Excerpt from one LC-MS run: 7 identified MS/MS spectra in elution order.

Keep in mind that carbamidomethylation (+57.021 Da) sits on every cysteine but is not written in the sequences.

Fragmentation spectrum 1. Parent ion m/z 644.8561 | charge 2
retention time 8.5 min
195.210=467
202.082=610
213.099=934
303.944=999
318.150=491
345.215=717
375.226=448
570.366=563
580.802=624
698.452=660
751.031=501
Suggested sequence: SNNFQKPKPTK, probability 0.90
Theoretical neutral mass: 1287.6935 Da; Precursor error: +3.2 ppm; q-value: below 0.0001
Fragment ions:
- 345.215: y(3)
- 698.452: y(6)
- 202.082: b(2)
- 570.366: y(5)

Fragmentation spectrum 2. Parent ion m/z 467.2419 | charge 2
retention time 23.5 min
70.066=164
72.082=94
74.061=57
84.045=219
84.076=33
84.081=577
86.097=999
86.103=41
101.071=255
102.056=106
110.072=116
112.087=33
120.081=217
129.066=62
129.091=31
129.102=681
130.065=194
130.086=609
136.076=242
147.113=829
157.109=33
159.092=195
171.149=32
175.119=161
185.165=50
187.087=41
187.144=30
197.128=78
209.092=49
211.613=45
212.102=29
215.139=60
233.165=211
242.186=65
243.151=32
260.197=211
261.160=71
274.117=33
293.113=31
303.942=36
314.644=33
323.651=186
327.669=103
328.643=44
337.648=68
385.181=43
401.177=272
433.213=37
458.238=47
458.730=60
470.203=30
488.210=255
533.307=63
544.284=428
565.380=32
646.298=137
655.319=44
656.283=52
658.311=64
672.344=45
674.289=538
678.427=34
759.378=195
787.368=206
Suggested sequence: REDSASLR, probability 0.90
Theoretical neutral mass: 932.4676 Da; Precursor error: +1.8 ppm; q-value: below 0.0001; Organism: Mus musculus
Fragment ions:
- 86.097: imm. L/I
- 401.177: b(3)
- 488.210: b(4)
- 84.045: imm. E-H2O
- 175.119: y(1)
- 102.056: imm. E
- 533.307: y(5)
- 458.730: precursor-NH3^2+
- 458.238: precursor-H2O^2+
- 157.109: y(1)-H2O
- 112.087: imm. R-NH3
- 470.203: b(4)-H2O

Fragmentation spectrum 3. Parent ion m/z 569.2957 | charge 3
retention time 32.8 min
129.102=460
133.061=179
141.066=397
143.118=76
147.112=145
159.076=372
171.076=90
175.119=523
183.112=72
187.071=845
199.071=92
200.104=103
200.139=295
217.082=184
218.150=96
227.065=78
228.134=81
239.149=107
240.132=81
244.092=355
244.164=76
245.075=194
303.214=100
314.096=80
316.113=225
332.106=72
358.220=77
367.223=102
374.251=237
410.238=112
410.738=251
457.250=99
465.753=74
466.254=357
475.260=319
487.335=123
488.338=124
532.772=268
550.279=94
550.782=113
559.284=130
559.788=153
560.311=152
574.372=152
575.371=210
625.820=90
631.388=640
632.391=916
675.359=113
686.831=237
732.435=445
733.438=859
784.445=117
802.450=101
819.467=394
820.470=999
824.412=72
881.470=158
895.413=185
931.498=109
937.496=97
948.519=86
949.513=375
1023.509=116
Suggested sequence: DQIVVQKGDEAGGYVK, probability 0.90
Theoretical neutral mass: 1704.8683 Da; Precursor error: -1.8 ppm; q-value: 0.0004; Organism: Mus musculus
Fragment ions:
- 129.102: y(1)-H2O
- 244.092: b(2)
- 895.413: y(9)
- 147.112: y(1)
- 1023.509: y(10)
- 675.359: y(13)^2+
- 625.820: y(12)^2+
- 227.065: b(2)-NH3

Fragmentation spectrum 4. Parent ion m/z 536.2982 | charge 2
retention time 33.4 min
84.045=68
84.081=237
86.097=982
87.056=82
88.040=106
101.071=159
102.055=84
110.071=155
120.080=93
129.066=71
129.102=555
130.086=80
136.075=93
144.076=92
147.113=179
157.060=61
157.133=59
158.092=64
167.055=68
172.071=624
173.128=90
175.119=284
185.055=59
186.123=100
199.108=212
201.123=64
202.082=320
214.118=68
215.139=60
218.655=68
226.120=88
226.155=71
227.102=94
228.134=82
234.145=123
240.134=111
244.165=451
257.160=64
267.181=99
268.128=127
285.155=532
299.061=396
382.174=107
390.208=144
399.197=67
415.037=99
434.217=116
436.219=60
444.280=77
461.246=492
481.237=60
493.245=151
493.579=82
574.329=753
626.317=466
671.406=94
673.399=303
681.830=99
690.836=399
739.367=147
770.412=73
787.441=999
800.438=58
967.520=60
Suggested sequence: NGINVIASQR, probability 0.99
Theoretical neutral mass: 1070.5833 Da; Precursor error: -1.3 ppm; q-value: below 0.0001; Organism: Mus musculus
Fragment ions:
- 787.441: y(7)
- 86.097: imm. L/I
- 574.329: y(5)
- 172.071: b(2)
- 285.155: b(3)
- 461.246: y(4)
- 673.399: y(6)
- 175.119: y(1)
- 101.071: imm. Q
- 390.208: y(3)
- 268.128: b(3)-NH3
- 382.174: b(4)-NH3
- 186.123: int NV-CO
- 144.076: a(2)
- 228.134: int IN
- 87.056: a(1)
- 770.412: y(7)-NH3
- 84.045: imm. Q-NH3
- 214.118: int NV
- 399.197: b(4)
- 158.092: y(1)-NH3
- 257.160: a(3)
- 481.237: b(5)-NH3

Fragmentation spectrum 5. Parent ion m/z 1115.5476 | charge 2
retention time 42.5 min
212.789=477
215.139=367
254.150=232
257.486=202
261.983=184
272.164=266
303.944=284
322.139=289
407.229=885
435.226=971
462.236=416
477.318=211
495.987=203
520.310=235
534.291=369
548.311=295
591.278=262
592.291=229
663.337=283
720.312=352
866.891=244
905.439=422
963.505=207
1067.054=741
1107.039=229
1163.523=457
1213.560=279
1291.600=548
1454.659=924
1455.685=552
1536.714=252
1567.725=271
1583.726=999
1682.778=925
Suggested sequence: ITGYIVEYKEEGKEEWEK, probability 0.99
Theoretical neutral mass: 2229.0841 Da; Precursor error: -1.6 ppm; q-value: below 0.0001; Organism: Mus musculus
Fragment ions:
- 1583.726: y(12)
- 435.226: b(4)
- 1682.778: y(13)
- 1454.659: y(11)
- 407.229: a(4)
- 1291.600: y(10)
- 1163.523: y(9)
- 905.439: y(7)
- 462.236: y(3)
- 534.291: b(9)^2+
- 215.139: b(2)
- 720.312: y(5)
- 548.311: b(5)
- 322.139: int TGY
- 663.337: b(11)^2+
- 272.164: b(3)
- 591.278: y(4)
- 520.310: a(5)
- 254.150: b(3)-H2O
- 1107.039: precursor-NH3^2+

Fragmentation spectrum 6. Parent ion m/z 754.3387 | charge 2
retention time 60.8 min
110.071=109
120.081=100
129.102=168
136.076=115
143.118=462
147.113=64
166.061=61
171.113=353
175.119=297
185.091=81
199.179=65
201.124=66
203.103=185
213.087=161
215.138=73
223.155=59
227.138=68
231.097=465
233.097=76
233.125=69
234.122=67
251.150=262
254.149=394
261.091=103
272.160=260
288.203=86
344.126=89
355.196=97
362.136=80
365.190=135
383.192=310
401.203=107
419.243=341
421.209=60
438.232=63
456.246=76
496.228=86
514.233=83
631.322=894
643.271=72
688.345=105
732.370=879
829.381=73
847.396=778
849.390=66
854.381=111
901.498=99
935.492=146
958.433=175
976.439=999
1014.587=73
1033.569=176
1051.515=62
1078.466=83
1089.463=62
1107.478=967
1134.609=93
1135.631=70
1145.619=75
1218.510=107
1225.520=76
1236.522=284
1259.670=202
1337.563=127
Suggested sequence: GLTEMEDTPDMLR, probability 0.99
Theoretical neutral mass: 1506.6694 Da; Precursor error: -4.4 ppm; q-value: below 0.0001
Fragment ions:
- 976.439: y(8)
- 1107.478: y(9)
- 631.322: y(5)
- 732.370: y(6)
- 847.396: y(7)
- 231.097: int TE
- 143.118: a(2)
- 254.149: b(3)-H2O
- 171.113: b(2)
- 419.243: y(3)
- 383.192: b(4)-H2O
- 175.119: y(1)
- 1236.522: y(10)
- 272.160: b(3)
- 203.103: int TE-CO
- 958.433: y(8)-H2O
- 213.087: int PD
- 1337.563: y(11)
- 401.203: b(4)
- 1218.510: y(10)-H2O
- 261.091: int EM
- 344.126: int PDM
- 288.203: y(2)
- 514.233: b(5)-H2O
- 185.091: int PD-CO
- 362.136: int TEM
- 233.097: int EM-CO
- 215.138: int LT
- 829.381: y(7)-H2O
- 643.271: b(6)-H2O
- 1089.463: y(9)-H2O

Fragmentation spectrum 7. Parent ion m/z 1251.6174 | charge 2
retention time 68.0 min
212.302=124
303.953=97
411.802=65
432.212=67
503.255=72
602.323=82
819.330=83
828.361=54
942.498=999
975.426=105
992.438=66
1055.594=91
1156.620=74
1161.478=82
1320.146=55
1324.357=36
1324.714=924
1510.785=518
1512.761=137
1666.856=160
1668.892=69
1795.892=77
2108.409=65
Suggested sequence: ICAFNTEGVGEPATIPGSVVAQER, probability 0.90
Theoretical neutral mass: 2501.2220 Da; Precursor error: -0.7 ppm; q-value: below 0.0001; Organism: Mus musculus
Fragment ions:
- 942.498: y(9)
- 1324.714: y(13)
- 1510.785: y(15)
- 1666.856: y(17)
- 975.426: b(9)-NH3
- 1055.594: y(10)
- 819.330: b(7)-NH3
- 602.323: y(5)
- 1161.478: b(11)-NH3
- 1795.892: y(18)
- 1156.620: y(11)
- 503.255: y(4)
- 432.212: y(3)
- 992.438: b(9)

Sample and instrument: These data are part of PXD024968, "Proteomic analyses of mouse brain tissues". The sample under study is from Mus musculus. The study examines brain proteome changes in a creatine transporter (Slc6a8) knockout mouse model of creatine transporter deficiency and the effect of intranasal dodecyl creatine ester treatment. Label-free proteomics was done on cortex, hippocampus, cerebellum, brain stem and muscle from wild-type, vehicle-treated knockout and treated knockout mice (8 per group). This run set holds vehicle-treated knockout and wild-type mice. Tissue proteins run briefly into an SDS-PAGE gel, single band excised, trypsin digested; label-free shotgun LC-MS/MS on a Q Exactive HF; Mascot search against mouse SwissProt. Proteins were proteolysed with trypsin. Acquisition: HCD on Q Exactive HF.